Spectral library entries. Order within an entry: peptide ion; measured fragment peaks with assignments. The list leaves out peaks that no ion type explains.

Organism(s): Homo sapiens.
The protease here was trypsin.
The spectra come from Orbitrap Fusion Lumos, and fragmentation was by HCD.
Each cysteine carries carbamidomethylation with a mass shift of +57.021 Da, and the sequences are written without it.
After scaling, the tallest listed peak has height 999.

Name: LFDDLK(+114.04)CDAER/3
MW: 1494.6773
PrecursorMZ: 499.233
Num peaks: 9
175.119 245 y1+
233.165 517 a2+
375.199 300 y3+
378.130 306 FDD internal
446.701 302 y6++
490.225 279 y4+
561.254 207 b8++
650.258 999 y5+
892.401 327 y6+
Reliability: secure, 99%